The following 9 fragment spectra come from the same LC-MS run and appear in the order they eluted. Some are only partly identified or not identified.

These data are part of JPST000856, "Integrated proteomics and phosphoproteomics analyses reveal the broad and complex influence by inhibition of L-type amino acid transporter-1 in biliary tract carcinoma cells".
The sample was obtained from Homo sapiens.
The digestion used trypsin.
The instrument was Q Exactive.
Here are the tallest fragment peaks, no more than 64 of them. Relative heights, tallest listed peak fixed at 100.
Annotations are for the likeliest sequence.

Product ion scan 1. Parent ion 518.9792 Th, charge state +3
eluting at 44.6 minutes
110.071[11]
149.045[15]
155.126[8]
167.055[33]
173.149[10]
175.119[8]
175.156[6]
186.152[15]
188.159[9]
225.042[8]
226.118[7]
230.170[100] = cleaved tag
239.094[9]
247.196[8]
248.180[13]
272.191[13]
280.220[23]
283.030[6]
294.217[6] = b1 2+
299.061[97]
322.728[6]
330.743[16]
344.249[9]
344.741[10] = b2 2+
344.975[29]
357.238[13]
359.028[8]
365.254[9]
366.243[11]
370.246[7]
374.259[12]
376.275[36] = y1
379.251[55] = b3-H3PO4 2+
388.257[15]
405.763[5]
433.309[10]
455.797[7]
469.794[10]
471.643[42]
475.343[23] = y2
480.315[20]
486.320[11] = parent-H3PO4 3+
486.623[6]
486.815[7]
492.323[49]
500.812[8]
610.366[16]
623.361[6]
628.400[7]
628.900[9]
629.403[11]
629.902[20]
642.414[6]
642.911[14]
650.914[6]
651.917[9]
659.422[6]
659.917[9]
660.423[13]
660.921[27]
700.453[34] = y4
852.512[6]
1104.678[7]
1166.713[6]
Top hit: [+229.1629]-K[+229.1629]TS[+79.9663]PQVK[+229.1629]
Posterior probability: 0.98
Modified residues: a TMT 6/10/11-plex tag on the N-terminus, a TMT 6/10/11-plex tag on K1, phosphorylation on S3 and a TMT 6/10/11-plex tag on K7 | Calculated mass: 1553.9151 Da | Precursor error: +0.4 ppm | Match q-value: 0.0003 | Source protein: Uncharacterized protein NKAPD1 (NKAPD1, Q6ZUT1) | Neutral mass: 1553.916 Da

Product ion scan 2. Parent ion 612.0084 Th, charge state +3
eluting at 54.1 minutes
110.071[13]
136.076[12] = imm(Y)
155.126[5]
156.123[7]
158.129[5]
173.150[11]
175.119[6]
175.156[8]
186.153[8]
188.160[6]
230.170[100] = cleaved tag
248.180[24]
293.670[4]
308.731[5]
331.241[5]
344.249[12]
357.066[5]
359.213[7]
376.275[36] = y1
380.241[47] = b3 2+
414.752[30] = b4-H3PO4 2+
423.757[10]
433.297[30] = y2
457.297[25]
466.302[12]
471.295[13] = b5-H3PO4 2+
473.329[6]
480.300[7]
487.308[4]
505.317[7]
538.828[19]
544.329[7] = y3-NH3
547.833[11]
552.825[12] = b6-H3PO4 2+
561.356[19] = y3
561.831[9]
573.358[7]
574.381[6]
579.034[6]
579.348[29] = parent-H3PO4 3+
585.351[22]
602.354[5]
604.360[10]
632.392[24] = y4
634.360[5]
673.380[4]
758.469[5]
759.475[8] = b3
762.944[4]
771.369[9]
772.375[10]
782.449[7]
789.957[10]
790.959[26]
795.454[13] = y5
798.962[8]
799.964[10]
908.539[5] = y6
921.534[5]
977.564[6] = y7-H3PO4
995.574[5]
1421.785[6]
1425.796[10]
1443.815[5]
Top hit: [+229.1629]-GK[+229.1629]DS[+79.9663]LYAQGK[+229.1629]
Posterior probability: 0.99
Modified residues: a TMT 6/10/11-plex tag on the N-terminus, a TMT 6/10/11-plex tag on K2, phosphorylation on S4 and a TMT 6/10/11-plex tag on K10 | Calculated mass: 1833.0006 Da | Precursor error: +1.5 ppm | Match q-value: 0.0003 | Source protein: Large ribosomal subunit protein eL42 (RPL36A, P83881) | Neutral mass: 1833.003 Da

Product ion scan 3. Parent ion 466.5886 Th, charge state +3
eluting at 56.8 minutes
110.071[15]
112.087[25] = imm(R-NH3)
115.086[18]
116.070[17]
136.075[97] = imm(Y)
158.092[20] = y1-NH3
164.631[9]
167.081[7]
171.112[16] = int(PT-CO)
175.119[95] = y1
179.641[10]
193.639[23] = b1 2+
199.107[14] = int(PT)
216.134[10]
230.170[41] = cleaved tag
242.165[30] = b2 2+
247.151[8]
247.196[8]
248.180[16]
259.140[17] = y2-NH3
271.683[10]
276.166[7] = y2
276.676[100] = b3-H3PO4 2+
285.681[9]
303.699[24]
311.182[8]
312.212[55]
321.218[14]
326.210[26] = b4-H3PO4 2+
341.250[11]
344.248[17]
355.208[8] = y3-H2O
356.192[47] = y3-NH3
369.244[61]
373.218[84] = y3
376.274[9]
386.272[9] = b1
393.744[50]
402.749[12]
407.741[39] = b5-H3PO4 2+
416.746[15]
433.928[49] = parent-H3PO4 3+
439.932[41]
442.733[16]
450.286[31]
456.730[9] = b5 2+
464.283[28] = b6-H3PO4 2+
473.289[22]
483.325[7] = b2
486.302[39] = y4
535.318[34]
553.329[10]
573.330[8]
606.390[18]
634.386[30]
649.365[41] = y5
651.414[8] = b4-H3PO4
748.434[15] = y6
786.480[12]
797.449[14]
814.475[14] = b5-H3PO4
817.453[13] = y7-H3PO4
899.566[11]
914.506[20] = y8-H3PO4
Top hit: [+229.1629]-RPS[+79.9663]VYLPTR
Posterior probability: 0.99
Modified residues: a TMT 6/10/11-plex tag on the N-terminus and phosphorylation on S3 | Calculated mass: 1396.7431 Da | Precursor error: +0.6 ppm | Source protein: DET1- and DDB1-associated protein 1 (DDA1, Q9BW61) | Neutral mass: 1396.744 Da

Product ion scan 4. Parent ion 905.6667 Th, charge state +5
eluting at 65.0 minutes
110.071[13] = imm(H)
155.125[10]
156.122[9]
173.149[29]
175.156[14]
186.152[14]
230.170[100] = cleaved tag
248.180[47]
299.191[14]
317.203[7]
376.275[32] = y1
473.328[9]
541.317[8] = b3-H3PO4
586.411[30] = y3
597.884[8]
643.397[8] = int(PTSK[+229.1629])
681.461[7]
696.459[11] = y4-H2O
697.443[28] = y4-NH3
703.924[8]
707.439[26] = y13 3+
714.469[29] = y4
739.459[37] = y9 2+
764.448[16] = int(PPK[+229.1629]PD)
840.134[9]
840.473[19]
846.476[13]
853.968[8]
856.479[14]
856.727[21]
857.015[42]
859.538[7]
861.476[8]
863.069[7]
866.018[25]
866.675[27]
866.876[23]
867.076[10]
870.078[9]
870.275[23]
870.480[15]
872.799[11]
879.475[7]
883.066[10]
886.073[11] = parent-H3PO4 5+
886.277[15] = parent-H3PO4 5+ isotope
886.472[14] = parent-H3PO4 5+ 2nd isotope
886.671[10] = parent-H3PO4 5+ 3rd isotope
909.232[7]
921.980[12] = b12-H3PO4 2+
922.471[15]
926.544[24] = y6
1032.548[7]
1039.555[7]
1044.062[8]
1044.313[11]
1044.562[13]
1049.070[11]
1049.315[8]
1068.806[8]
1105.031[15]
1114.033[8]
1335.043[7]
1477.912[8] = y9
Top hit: [+229.1629]-S[+79.9663]LENETLNK[+229.1629]EEDC[+57.0215]HS[+79.9663]PTSK[+229.1629]PPK[+229.1629]PDQPLK[+229.1629]
Posterior probability: 0.35
Competing matches: [+229.1629]-S[+79.9663]LENETLNK[+229.1629]EEDC[+57.0215]HSPT[+79.9663]SK[+229.1629]PPK[+229.1629]PDQPLK[+229.1629], probability 0.20; [+229.1629]-S[+79.9663]LENETLNK[+229.1629]EEDC[+57.0215]HSPTS[+79.9663]K[+229.1629]PPK[+229.1629]PDQPLK[+229.1629], probability 0.20; [+229.1629]-SLENET[+79.9663]LNK[+229.1629]EEDC[+57.0215]HS[+79.9663]PTSK[+229.1629]PPK[+229.1629]PDQPLK[+229.1629], probability 0.05; something unlisted, probability 0.20
Localization is not certain.
Neutral mass: 4523.297 Da

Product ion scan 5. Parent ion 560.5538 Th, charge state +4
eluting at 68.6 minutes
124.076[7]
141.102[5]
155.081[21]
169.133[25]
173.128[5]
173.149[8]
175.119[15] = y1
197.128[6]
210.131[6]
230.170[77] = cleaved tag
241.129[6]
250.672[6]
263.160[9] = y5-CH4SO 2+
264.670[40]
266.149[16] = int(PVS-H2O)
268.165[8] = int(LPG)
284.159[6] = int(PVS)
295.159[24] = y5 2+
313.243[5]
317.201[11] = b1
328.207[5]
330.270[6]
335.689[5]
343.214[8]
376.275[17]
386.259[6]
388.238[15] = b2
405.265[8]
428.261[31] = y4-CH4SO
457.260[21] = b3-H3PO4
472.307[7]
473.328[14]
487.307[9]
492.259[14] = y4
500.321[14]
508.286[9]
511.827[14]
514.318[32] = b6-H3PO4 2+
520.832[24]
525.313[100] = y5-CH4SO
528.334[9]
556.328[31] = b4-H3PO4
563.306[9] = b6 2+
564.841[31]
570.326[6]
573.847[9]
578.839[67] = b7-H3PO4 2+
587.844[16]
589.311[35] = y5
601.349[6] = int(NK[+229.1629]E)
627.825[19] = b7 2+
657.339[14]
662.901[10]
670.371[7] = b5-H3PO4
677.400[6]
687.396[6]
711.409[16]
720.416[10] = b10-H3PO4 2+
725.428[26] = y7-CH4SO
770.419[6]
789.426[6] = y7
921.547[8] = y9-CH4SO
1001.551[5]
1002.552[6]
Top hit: [+229.1629]-SAS[+79.9663]VNK[+229.1629]EPVSLPGIM[+15.9949]R
Posterior probability: 0.99
Modified residues: a TMT 6/10/11-plex tag on the N-terminus, phosphorylation on S3, a TMT 6/10/11-plex tag on K6 and oxidation on M15 | Calculated mass: 2238.1849 Da | Precursor error: +0.5 ppm | Source protein: LIM domain only protein 7 (LMO7, Q8WWI1) | Neutral mass: 2238.186 Da

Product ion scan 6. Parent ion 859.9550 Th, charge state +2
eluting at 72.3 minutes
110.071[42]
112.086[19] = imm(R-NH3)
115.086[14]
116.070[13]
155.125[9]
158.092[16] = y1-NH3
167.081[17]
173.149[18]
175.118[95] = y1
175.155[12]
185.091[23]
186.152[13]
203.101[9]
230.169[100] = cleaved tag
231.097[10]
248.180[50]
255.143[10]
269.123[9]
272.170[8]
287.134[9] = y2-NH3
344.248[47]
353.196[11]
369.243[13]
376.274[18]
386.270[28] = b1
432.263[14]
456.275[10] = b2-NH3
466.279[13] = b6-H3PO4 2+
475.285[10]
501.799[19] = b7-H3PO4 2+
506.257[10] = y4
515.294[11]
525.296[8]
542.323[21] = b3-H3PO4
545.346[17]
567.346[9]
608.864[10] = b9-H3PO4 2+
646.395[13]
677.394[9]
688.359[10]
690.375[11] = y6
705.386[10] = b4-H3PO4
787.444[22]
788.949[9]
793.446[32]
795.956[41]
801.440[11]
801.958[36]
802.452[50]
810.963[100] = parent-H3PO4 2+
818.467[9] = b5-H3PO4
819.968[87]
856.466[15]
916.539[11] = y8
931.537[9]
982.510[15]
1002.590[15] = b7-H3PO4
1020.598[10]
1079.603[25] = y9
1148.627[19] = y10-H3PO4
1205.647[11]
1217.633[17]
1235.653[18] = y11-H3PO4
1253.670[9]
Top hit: [+229.1629]-RSS[+79.9663]YLLAITTER
Posterior probability: 0.98
Modified residues: a TMT 6/10/11-plex tag on the N-terminus and phosphorylation on S3 | Calculated mass: 1717.8967 Da | Precursor error: -0.7 ppm | Source protein: Rho GTPase-activating protein 23 (ARHGAP23, Q9P227) | Neutral mass: 1717.895 Da

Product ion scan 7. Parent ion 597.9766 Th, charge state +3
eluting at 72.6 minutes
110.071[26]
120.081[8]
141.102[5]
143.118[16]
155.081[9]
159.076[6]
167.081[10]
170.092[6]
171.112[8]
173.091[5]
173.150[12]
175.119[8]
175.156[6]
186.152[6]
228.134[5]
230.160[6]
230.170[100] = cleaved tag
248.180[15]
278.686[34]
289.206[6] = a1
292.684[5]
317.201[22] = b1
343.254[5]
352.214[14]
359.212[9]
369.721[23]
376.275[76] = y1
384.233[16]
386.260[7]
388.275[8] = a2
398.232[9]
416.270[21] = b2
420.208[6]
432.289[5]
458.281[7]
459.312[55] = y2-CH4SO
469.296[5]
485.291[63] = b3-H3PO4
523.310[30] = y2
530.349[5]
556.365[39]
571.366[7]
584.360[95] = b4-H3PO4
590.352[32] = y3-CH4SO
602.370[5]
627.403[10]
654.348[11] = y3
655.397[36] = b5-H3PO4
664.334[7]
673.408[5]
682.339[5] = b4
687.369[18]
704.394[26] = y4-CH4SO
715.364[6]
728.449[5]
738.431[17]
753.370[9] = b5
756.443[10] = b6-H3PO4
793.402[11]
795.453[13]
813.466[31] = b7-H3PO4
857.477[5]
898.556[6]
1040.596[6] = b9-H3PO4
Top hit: [+229.1629]-SVS[+79.9663]VATGLNMM[+15.9949]K[+229.1629]
Posterior probability: 0.98
Modified residues: a TMT 6/10/11-plex tag on the N-terminus, phosphorylation on S3, oxidation on M11 and a TMT 6/10/11-plex tag on K12 | Calculated mass: 1790.9077 Da | Precursor error: +0.1 ppm | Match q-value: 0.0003 | Source protein: BAR/IMD domain-containing adapter protein 2-like 1 (BAIAP2L1, Q9UHR4) | Neutral mass: 1790.908 Da

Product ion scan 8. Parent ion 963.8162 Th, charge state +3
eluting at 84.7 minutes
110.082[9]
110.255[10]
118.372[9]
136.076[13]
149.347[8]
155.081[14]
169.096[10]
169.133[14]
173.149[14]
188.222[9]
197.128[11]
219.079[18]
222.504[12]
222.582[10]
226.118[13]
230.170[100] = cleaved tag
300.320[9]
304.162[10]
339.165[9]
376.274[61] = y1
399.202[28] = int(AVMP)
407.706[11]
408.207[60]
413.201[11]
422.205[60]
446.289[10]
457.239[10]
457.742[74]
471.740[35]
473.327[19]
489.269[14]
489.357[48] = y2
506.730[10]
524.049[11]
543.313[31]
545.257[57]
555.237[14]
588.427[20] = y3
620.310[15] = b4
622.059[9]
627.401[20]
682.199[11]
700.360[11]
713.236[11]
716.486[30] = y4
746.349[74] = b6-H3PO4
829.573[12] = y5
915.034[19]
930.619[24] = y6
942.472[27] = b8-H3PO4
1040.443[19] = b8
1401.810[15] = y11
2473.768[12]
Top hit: [+229.1629]-STSDGS[+79.9663]PVM[+15.9949]AVMPGTTDTIQVLK[+229.1629]
Posterior probability: 0.70
Competing matches: [+229.1629]-STSDGS[+79.9663]PVMAVM[+15.9949]PGTTDTIQVLK[+229.1629], probability 0.20
Localization is not certain.
Source protein: Endoribonuclease Dicer (DICER1, Q9UPY3) | Neutral mass: 2888.427 Da

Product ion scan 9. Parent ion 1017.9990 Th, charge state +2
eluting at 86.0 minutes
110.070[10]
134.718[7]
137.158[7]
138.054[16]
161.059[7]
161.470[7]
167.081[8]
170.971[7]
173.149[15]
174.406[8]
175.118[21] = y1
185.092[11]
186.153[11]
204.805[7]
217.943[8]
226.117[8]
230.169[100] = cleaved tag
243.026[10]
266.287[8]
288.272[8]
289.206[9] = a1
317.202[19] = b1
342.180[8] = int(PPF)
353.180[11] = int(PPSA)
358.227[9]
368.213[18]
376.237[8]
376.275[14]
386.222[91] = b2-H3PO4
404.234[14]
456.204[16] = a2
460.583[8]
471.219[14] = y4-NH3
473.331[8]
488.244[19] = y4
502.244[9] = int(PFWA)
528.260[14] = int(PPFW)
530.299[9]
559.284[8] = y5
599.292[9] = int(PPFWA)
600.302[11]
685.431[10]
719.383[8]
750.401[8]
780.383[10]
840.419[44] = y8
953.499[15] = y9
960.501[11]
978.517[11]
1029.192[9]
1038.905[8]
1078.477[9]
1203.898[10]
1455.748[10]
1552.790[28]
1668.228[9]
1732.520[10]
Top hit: [+229.1629]-SS[+79.9663]PPFWALPPSAPSER
Posterior probability: 0.90
Modified residues: a TMT 6/10/11-plex tag on the N-terminus and phosphorylation on S2 | Calculated mass: 2033.9815 Da | Precursor error: +1.0 ppm | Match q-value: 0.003 | Source protein: Uncharacterized protein KIAA1671 (KIAA1671, Q9BY89) | Neutral mass: 2033.983 Da